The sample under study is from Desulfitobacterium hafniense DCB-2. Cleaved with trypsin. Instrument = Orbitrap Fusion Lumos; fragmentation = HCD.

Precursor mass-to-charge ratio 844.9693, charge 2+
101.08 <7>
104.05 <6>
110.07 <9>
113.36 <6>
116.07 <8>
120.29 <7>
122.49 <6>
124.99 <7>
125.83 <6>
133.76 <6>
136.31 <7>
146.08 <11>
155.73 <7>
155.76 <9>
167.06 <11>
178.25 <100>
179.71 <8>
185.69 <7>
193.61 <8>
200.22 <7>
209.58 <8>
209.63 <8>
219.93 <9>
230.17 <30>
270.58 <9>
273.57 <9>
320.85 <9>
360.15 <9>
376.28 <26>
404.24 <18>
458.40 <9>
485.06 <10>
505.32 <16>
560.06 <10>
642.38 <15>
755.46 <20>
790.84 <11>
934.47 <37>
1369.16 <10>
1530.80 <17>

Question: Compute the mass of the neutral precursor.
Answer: (m/z − 1.00728) × 2 = 1687.924 Da.

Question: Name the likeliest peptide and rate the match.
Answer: [TMT6plex]-SSVTSQDIHEK[TMT6plex]
Match confidence: high

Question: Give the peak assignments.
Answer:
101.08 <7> none
104.05 <6> none
110.07 <9> H immonium
113.36 <6> none
116.07 <8> none
120.29 <7> none
122.49 <6> none
124.99 <7> none
125.83 <6> none
133.76 <6> none
136.31 <7> none
146.08 <11> none
155.73 <7> none
155.76 <9> none
167.06 <11> none
178.25 <100> none
179.71 <8> none
185.69 <7> none
193.61 <8> none
200.22 <7> none
209.58 <8> none
209.63 <8> none
219.93 <9> none
230.17 <30> whole tag
270.58 <9> none
273.57 <9> none
320.85 <9> none
360.15 <9> none
376.28 <26> y1
404.24 <18> b2
458.40 <9> none
485.06 <10> none
505.32 <16> y2
560.06 <10> none
642.38 <15> y3
755.46 <20> y4
790.84 <11> none
934.47 <37> b7
1369.16 <10> none
1530.80 <17> none

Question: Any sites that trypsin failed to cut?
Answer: Zero missed sites.

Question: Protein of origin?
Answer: Thymidylate kinase (tmk, B8FZX7), residues 162 to 172.

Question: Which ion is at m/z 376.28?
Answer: The identity of the m/z 376.28 peak is y1: the last residue (K), charge 1+.